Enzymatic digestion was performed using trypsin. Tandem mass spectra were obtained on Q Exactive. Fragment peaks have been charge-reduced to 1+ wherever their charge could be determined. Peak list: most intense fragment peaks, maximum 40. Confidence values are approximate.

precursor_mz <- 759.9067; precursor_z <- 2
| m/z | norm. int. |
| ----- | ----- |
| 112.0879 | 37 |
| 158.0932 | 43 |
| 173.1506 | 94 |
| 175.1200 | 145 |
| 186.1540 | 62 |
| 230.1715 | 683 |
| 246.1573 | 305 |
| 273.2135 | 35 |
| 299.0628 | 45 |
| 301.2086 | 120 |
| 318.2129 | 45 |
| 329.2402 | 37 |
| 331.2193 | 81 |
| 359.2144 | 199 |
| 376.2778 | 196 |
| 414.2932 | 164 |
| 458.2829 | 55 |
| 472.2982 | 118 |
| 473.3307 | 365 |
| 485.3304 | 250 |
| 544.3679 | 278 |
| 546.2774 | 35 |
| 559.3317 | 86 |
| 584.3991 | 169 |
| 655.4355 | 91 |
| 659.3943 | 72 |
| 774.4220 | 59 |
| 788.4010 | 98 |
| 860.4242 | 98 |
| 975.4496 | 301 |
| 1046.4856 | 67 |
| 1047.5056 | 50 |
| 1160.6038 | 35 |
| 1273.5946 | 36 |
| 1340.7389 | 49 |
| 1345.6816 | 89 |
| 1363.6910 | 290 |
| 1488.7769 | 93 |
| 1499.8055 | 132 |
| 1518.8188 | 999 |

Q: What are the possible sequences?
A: [TMT6plex]-ELSADDDAPK[TMT6plex] (0.99)

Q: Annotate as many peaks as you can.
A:
- 376.2778: y(1)
- 473.3307: y(2)
- 544.3679: y(3)
- 659.3943: y(4)
- 774.4220: y(5)
- 1160.6038: y(9)
- 359.2144: b(1)
- 472.2982: b(2)
- 559.3317: b(3)
- 860.4242: b(6)
- 975.4496: b(7)
- 1046.4856: b(8)
- 331.2193: a(1)
- 1518.8188: precursor
- 230.1715: tag ion

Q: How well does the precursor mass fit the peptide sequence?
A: The theoretical value, m/z 759.9062, yields a relative error of +0.6 ppm.

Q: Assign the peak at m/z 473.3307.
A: Identity of m/z 473.3307: y(2) - the last 2 residues (PK), charge 1+.

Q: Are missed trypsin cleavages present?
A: Missed sites: 0.

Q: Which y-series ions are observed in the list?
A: y1, y2, y3, y4, y5 and y9.